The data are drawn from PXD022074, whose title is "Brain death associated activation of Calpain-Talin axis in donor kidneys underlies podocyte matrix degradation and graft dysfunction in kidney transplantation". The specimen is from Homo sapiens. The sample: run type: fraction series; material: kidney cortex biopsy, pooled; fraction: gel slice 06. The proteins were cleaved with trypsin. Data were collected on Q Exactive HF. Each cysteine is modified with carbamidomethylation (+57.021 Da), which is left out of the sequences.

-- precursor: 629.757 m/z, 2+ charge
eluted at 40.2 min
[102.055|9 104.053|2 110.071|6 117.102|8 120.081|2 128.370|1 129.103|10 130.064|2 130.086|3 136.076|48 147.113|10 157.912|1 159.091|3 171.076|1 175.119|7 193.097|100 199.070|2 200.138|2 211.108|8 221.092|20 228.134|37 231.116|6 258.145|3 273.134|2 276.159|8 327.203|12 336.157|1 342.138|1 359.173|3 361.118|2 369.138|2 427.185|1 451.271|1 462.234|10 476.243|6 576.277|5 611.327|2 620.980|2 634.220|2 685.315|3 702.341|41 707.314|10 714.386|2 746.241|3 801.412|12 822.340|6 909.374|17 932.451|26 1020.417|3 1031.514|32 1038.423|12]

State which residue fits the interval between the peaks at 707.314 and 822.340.
A gap of 115.026 fits aspartate (D), residue mass 115.027.

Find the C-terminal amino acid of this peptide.
Lysine, K.

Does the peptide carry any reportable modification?
No, none to report.

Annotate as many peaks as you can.
147.113: y1 +K, 462.234: y3 +WE, 576.277: y4 +N, 707.314: y5 +M, 822.340: y6 +D, 909.374: y7 +S, 1038.423: y8 +E, 221.092: b2 +GY, 129.103: y1-H2O, 130.086: y1-NH3, 258.145: y2-H2O, 1020.417: y8-H2O, 193.097: a2, 361.118: DMN internal, 102.055: imm(E), 104.053: imm(M), 136.076: imm(Y), 159.091: imm(W)

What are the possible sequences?
* GYESDMNWEK [99%]
Probably co-isolated: VQVMVPEAETR/2 at m/z 629.83, with 175.119: y1, 228.134: b2, 327.203: b3, 476.243: y4, 702.341: y6, 801.412: y7, 932.451: y8, 1031.514: y9